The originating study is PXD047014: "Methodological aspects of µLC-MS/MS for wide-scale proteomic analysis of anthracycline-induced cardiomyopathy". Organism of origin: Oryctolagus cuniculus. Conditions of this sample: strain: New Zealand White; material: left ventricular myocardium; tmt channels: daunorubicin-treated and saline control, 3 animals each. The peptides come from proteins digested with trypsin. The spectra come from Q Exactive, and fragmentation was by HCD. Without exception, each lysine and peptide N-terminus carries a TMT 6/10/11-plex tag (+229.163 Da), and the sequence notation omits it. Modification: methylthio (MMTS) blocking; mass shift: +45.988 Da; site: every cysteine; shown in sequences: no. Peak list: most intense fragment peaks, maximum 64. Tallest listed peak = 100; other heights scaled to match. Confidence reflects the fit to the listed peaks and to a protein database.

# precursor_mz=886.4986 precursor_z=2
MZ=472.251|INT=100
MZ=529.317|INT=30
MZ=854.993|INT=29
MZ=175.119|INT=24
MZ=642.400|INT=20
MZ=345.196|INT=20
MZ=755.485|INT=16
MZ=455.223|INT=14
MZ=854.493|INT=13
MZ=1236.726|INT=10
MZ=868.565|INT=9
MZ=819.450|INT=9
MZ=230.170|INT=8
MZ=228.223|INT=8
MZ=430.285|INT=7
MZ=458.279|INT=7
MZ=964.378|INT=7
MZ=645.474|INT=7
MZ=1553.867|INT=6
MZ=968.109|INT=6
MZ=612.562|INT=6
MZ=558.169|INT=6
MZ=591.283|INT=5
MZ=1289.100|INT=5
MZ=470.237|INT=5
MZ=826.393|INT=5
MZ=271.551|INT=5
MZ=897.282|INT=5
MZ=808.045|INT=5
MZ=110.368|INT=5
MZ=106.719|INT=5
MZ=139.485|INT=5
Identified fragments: 175.119: y1+, 230.170: tag ion, 345.196: b1+, 430.285: a2+, 455.223: y4-NH3+, 458.279: b2+, 472.251: y4+, 529.317: b3+, 642.400: b4+, 755.485: b5+, 854.493: p-CH4SO++, 868.565: b6+
Peptide call: DLAILLGM[Oxidation]LDPAER
Confidence in the match: 0.99
Other possibilities: none
Share of listed intensity explained: 65%; Bond coverage: 8 of 13; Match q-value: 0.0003; Protein: Peroxiredoxin-6 (PRDX6, A0A5F9DUR5); Species: Oryctolagus cuniculus; Observed mass: 1770.983 Da; Residues the ladder does not order: G7-D10, P11-E13